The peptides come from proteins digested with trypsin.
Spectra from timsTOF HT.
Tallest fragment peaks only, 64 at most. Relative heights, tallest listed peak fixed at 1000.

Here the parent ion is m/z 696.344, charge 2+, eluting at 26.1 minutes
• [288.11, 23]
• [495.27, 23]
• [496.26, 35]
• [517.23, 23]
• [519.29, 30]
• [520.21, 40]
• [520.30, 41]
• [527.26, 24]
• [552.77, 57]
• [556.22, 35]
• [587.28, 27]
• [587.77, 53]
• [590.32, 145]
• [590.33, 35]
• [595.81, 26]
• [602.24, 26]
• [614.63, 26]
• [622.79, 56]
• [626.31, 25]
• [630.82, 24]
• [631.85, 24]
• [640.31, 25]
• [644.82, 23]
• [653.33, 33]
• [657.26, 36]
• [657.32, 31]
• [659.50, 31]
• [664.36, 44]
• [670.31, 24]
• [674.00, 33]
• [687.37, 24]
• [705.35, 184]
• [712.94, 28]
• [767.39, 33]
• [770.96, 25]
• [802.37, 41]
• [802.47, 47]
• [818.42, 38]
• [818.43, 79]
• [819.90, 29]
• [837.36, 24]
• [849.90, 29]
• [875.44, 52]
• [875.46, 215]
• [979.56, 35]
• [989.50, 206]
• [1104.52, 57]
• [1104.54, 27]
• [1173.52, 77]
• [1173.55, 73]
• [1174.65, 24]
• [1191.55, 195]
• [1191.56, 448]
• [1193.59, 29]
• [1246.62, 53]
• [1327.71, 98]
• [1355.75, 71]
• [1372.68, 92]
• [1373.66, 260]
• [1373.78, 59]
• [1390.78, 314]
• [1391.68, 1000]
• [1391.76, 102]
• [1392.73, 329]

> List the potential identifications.
1. SISDNGLDAESKR [0.99]

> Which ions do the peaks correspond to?
prec 1391.68 | y11 1191.56 | y8 875.46 | y9 989.50 | y6 705.35 | y5 590.32 | y7 818.43 | y11-H2O 1173.55 | y10 1104.52 | y10 2+ 552.77 | y11-NH3 2+ 587.77 | b8 802.37 | y4 519.29 | y11-H2O 2+ 587.28 | b7-NH3 670.31 | b5 517.23

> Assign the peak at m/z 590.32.
m/z 590.32 represents y5, namely the last 5 residues (AESKR), charge 1+.

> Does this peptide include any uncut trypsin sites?
1 missed: after K12.

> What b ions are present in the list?
b5 and b8.

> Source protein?
Dipeptidyl carboxypeptidase (D1631_05005, A0A3M7TCW1), residues 153 to 165; number of other genes with the same peptide: 1.